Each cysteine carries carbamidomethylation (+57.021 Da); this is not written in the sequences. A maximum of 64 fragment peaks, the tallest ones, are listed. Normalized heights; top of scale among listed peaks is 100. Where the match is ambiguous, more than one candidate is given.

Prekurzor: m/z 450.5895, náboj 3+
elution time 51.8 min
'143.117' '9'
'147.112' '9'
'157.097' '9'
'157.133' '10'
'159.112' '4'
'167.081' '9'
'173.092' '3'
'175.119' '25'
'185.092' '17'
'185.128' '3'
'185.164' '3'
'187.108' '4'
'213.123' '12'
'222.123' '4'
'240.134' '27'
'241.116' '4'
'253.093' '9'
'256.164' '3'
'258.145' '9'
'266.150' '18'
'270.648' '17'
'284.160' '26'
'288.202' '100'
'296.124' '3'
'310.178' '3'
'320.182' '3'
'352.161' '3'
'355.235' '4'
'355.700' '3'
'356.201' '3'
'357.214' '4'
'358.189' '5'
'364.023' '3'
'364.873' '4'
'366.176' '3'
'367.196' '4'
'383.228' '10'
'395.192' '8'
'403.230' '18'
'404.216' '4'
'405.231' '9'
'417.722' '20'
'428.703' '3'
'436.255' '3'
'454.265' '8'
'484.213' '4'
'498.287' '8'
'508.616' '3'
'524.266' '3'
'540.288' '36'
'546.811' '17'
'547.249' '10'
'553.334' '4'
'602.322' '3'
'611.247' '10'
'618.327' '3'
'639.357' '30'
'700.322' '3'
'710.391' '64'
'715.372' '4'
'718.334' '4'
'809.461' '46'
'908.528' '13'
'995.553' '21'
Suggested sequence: KEPSVVAVHDLR
Est. probability: 0.99
Alternatives: nothing close
Mods: none
Elemental formula: C59H100N18O18
Theoretical neutral mass: 1348.7463 Da
Precursor mass error: +0.3 ppm
Intensity explained: 79%
Bonds covered: 10 of 11
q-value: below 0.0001
Observed mass: 1348.747 Da
Order not fixed by the main ion series: K1-E2
Identified fragments: 157.10 -> internal-PS-CO | 159.11 -> internal-SV-CO | 167.08 -> internal-PS-H2O | 175.12 -> y1 | 185.09 -> internal-PS | 187.11 -> internal-SV | 240.13 -> b2-H2O | 241.12 -> b2-NH3 | 253.09 -> internal-HD | 258.15 -> b2 | 266.15 -> internal-PSV-H2O | 270.65 -> y4^2 | 284.16 -> internal-PSV | 288.20 -> y2 | 320.18 -> y5^2 | 352.16 -> internal-VHD | 355.70 -> y6^2 | 356.20 -> b7^2 | 357.21 -> internal-SVVA | 364.87 -> y10^3 | 366.18 -> internal-HDL | 383.23 -> internal-PSVV | 403.23 -> y3 | 405.23 -> y7^2 | 454.27 -> internal-PSVVA | 498.29 -> y9^2 | 524.27 -> b5-NH3 | 540.29 -> y4 | 546.81 -> y10^2 | 553.33 -> internal-PSVVAV | 602.32 -> y11-H2O^2 | 639.36 -> y5 | 710.39 -> y6 | 809.46 -> y7 | 908.53 -> y8 | 995.55 -> y9

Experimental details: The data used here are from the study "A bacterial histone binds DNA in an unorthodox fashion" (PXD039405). Sample details: organism: Bdellovibrio bacteriovorus; material: cells; extract: whole cell extract; method: Q Exactive, HCD, 120 min gradient. The digestion used trypsin. Fragmentation = HCD.